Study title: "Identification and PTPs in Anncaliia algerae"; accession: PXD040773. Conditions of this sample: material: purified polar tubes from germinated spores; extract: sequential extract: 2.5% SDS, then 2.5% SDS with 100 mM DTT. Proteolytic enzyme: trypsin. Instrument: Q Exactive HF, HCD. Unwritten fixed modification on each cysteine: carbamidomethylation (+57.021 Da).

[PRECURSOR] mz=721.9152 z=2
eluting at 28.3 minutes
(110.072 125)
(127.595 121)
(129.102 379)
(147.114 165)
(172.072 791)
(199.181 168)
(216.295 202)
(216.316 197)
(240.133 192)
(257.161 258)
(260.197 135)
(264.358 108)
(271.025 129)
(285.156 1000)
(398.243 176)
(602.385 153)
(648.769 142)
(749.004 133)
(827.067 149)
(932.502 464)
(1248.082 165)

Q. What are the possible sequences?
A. GNILITNDGATILK (very high, 99%)

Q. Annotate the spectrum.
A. [(129.102, "y1-H2O"), (147.114, "y1"), (172.072, "b2"), (257.161, "a3"), (260.197, "y2"), (285.156, "b3"), (398.243, "b4"), (602.385, "y6"), (932.502, "y9")]

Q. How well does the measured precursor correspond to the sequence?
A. The calculated m/z comes out at 721.9143, for an error of +1.2 ppm.

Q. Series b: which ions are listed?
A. b2, b3 and b4.

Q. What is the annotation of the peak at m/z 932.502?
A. It is y9 at m/z 932.502: the last 9 residues (TNDGATILK), charge 1+.